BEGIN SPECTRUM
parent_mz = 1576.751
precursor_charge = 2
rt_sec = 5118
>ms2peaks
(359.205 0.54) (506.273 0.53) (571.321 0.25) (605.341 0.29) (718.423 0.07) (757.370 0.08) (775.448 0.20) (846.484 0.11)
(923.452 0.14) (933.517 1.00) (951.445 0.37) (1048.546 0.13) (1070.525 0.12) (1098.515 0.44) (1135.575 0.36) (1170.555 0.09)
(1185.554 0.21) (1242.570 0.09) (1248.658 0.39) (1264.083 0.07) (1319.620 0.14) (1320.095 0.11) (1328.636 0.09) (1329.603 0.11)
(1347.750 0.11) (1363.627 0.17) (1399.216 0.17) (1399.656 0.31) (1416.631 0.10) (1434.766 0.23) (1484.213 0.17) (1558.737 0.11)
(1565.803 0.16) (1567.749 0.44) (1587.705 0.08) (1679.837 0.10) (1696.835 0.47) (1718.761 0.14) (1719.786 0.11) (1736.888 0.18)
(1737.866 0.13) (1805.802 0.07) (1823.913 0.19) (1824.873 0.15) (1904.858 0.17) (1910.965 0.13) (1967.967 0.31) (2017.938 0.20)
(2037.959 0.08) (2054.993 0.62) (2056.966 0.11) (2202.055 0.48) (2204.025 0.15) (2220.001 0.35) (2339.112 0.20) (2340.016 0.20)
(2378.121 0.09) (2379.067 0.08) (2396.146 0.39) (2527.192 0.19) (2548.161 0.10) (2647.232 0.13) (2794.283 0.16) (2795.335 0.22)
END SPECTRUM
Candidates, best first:
1. GQGIAAQMGHFSGSSGNMSVLSDSAGIVFPSR: 0.99
Calculated monoisotopic mass: 3151.4815 Da | Share of listed intensity explained: 80% | Bonds covered: 25 of 31 | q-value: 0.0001 | Source protein: NHS-like protein 1 (NHSL1, Q5SYE7) | Protein positions: 288-319 | Observed mass: 3151.487 Da | Residues whose order the peaks leave open: G1-Q2, G3-A5, A6-Q7, P30-R32
Annotation:
  359.205 y3
  506.273 y4
  605.341 y5
  718.423 y6
  757.370 b8
  775.448 y7
  846.484 y8
  923.452 a10
  933.517 y9
  951.445 b10
  1048.546 y10
  1070.525 a11
  1098.515 b11
  1135.575 y11
  1185.554 b12
  1242.570 b13
  1248.658 y12
  1264.083 y25(2+)
  1319.620 y26-NH3(2+)
  1329.603 b14
  1347.750 y13
  1363.627 y27(2+)
  1416.631 b15
  1434.766 y14
  1484.213 y30(2+)
  1565.803 y15
  1567.749 p-H2O(2+)
  1587.705 b17
  1679.837 y16
  1718.761 b18
  1736.888 y17
  1805.802 b19
  1823.913 y18
  1904.858 b20
  1910.965 y19
  1967.967 y20
  2017.938 b21
  2037.959 y21-NH3
  2054.993 y21
  2202.055 y22
  2220.001 b23
  2339.112 y23
  2378.121 y24-H2O
  2396.146 y24
  2527.192 y25
  2548.161 b27
  2647.232 b28
  2794.283 b29

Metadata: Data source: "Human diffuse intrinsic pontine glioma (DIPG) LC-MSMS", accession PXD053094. The sample is from Homo sapiens. Protease: trypsin. Data were collected with HCD fragmentation on Q Exactive HF.